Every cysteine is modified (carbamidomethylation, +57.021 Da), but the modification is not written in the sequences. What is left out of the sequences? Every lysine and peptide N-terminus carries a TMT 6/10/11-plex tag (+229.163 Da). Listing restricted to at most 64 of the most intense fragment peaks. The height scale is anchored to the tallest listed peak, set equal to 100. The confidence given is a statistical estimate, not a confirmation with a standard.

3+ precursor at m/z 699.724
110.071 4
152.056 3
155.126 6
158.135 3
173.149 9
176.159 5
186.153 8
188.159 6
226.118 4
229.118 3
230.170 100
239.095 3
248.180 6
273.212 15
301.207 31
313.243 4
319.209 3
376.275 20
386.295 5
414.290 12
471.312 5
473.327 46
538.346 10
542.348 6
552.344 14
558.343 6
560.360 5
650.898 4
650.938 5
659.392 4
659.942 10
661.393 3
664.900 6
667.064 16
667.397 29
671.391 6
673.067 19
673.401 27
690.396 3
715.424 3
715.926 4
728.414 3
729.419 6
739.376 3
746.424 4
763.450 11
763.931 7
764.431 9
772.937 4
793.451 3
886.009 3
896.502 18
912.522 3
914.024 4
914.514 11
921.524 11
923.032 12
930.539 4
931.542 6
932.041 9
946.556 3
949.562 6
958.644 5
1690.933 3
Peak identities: 376.275 = y1; 473.327 = y2; 301.207 = b1; 414.290 = b2; 471.312 = b3; 558.343 = b4; 659.392 = b5; 746.424 = b6; 552.344 = b7^2; 664.900 = b9^2; 729.419 = b10^2; 542.348 = y3-H3PO4; 671.391 = y4-H3PO4; 896.502 = y6-H3PO4; 793.451 = y11-H3PO4^2; 728.414 = b6-H2O; 763.931 = b11-H3PO4^2; 273.212 = a1; 386.295 = a2; 667.064 = precursor-H3PO4^3; 230.170 = whole tag; 667.397 = precursor-H3PO4^3+i; 764.431 = b11-H3PO4^2+i
Putative peptide: AIGSTSKPQES(ph)PK
Probability correct: 99%
Matched intensity: 59%; Backbone bonds with an ion: 11 of 12; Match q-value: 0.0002; Protein: DNA repair protein XRCC1 (XRCC1, P18887); Organism: Homo sapiens; Order taken from the database: P8-Q9

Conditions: The analysed material came from Homo sapiens. Peptides were produced with trypsin as the protease. Spectra were acquired on Q Exactive.